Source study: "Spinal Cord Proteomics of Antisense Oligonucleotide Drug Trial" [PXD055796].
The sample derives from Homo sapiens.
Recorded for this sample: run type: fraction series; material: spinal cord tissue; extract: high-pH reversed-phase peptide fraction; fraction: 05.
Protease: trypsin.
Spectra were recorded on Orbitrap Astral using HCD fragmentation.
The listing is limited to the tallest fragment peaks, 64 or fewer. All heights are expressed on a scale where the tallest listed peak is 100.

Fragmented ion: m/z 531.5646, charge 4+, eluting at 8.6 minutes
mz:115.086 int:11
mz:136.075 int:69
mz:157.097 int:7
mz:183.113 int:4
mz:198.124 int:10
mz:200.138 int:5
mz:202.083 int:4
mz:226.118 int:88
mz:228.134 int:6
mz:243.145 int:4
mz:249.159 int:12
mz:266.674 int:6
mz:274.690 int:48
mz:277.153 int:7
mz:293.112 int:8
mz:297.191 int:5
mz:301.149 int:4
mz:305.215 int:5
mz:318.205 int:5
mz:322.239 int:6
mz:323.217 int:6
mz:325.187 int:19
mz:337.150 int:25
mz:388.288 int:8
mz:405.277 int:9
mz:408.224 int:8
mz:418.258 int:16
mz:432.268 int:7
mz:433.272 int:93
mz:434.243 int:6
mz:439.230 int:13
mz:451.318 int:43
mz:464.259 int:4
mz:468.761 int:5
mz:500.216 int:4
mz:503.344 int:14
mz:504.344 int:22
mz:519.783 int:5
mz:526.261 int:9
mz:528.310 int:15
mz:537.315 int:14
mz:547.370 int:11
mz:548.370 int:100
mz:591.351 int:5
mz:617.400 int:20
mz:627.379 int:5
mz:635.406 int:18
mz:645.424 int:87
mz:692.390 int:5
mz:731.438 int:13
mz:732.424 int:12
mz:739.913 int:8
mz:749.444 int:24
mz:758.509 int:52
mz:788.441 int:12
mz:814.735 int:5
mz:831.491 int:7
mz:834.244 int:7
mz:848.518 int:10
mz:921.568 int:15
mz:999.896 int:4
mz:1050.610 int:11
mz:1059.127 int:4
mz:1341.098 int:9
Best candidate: (+304.21)-QVLLYEPQVNSPK(+304.21) (prob. 99%)
Elemental formula: C85[13C]14H161N19[15N]4O27
Calculated mass: 2122.2283 Da
Mass error: +0.5 ppm
Explained intensity: 78%
Backbone bonds with an ion: 10 of 12
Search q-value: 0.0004
Source protein: Cullin-5 (CUL5, Q93034)
Protein positions: 646-658
Taxon: Homo sapiens
Neutral mass: 2122.229 Da
Identified fragments: 548.370 [y2+] | 433.272 [b1+] | 226.118 [int PQ] | 645.424 [b3+] | 136.075 [imm. Y] | 758.509 [b4+] | 274.690 [y2++] | 451.318 [y1+] | 749.444 [y4+] | 504.344 [a2+] | 325.187 [int PQV] | 635.406 [y3+] | 921.568 [b5+] | 528.310 [y7-H2O++] | 537.315 [y7++] | 439.230 [int PQVN] | 731.438 [y4-H2O+] | 732.424 [y4-NH3+] | 249.159 [int LY-CO] | 1050.610 [b6+] | 848.518 [y5+] | 198.124 [int PQ-CO] | 526.261 [int PQVNS] | 405.277 [a1+] | 739.913 [y10++] | 293.112 [int YE] | 277.153 [int LY] | 831.491 [y5-NH3+] | 228.134 [int QV] | 305.215 [tag ion] | 318.205 [y3++] | 200.138 [int QV-CO] | 202.083 [int NS] | 301.149 [int VNS]